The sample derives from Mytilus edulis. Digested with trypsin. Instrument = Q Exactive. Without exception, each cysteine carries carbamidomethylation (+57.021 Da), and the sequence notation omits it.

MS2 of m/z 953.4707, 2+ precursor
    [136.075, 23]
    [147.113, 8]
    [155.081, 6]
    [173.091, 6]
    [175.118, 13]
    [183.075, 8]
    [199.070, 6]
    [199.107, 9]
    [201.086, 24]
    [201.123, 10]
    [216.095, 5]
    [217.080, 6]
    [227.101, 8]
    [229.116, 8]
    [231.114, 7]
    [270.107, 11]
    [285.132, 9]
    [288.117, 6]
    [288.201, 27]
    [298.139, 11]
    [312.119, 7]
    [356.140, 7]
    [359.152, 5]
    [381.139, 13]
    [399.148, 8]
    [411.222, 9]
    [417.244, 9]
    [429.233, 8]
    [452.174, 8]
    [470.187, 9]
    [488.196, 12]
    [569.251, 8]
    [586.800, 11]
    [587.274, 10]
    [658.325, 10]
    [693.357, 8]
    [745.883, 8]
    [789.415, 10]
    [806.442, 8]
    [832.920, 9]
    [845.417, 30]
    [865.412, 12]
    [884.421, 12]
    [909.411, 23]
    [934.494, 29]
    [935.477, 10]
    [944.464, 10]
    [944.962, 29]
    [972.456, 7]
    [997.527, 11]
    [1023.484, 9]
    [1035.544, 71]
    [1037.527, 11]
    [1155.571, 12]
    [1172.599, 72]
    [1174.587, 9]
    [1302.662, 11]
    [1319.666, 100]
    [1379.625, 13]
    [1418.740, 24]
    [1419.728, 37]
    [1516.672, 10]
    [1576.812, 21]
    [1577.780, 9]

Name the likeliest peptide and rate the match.
EAESAVFHTQLFEELR [99%]

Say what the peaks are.
y(1) +R 175.118; y(2) +L 288.201; y(3) +E 417.244; y(5) +FE 693.357; y(6) +L 806.442; y(7) +Q 934.494; y(8) +T 1035.544; y(9) +H 1172.599; y(9)^2 586.800; y(10) +F 1319.666; y(11) +V 1418.740; y(13) +SA 1576.812; b(2) +EA 201.086; b(5) +ESA 488.196; b(6) +V 587.274; y(6)-NH3 789.415; y(9)-NH3 1155.571; y(10)-NH3 1302.662; b(2)-H2O 183.075; b(3)-H2O 312.119; b(4)-H2O 399.148; b(5)-H2O 470.187; b(6)-H2O 569.251; a(2) 173.091; prec-H2O^2 944.464; prec-NH3^2 944.962; int ES-H2O 199.070; int ES 217.080; int AES-H2O 270.107; int FH 285.132; int AES 288.117; int AESA 359.152

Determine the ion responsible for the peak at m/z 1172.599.
The signal at m/z 1172.599 is annotated y(9): the last 9 residues (HTQLFEELR), charge 1+.